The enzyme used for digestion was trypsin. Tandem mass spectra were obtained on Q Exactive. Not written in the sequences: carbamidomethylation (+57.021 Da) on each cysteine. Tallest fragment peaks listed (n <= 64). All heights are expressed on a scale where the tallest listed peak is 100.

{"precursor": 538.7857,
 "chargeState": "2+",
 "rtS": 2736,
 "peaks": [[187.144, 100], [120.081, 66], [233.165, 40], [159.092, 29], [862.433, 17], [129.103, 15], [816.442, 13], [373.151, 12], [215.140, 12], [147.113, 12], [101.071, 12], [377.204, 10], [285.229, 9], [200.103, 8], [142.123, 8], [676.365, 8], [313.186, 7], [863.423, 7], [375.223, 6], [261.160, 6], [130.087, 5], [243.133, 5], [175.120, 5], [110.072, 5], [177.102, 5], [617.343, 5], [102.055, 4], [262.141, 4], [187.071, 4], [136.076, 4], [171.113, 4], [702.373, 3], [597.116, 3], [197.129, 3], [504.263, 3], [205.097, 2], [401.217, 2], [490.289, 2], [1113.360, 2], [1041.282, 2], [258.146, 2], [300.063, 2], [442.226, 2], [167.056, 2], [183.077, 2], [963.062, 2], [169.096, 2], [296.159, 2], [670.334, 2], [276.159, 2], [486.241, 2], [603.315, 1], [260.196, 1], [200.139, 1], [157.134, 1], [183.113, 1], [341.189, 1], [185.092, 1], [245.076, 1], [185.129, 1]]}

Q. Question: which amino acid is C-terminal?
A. Lysine, written K.

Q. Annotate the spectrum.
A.
- 102.06: imm. E
- 129.10: y1-H2O
- 130.09: y1-NH3
- 147.11: y1
- 159.09: imm. W
- 171.11: internal-IG
- 187.07: internal-GE
- 187.14: a2
- 197.13: b2-H2O
- 215.14: b2
- 258.15: y2-H2O
- 276.16: y2
- 373.15: internal-GEW
- 377.20: y3
- 401.22: internal-WLT
- 490.29: y4
- 676.37: y5
- 862.43: y7

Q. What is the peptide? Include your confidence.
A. TIGEWLTEK
Estimated confidence: firm, 99%

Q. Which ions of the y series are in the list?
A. y1, y2, y3, y4, y5 and y7.